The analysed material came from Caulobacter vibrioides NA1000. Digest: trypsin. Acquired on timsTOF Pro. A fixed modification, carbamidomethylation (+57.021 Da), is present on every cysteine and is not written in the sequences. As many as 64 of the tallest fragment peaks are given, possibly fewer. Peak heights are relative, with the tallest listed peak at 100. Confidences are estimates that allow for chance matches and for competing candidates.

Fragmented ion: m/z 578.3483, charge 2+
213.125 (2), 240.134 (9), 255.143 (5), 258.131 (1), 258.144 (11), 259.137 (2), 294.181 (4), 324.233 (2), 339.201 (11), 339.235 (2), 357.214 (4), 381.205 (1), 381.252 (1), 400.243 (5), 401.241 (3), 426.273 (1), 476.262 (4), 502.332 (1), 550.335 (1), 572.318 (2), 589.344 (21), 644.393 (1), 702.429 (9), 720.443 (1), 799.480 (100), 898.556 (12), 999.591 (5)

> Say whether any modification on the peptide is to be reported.
None.

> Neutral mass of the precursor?
Result 1154.682 Da; calc: (m/z − 1.00728) × 2.

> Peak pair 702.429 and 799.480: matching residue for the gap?
The spacing comes out at 97.051. That corresponds to proline (P), residue mass 97.053.

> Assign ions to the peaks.
476.262 [y4+]; 589.344 [y5+ +I]; 702.429 [y6+ +I]; 799.480 [y7+ +P]; 400.243 [y7++]; 898.556 [y8+ +V]; 999.591 [y9+ +T]; 258.144 [b3+ +GVT]; 357.214 [b4+ +V]; 255.143 [y2-NH3+]; 572.318 [y5-NH3+]; 240.134 [b3-H2O+]; 339.201 [b4-H2O+]; 381.252 [internal PIIG]

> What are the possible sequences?
* GVTVPIIGFPR (confidence 99%)

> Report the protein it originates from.
Uroporphyrinogen decarboxylase (hemE, B8GW41), residues 240 to 250.

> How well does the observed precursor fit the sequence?
Computed m/z 578.3479, giving +0.8 ppm error.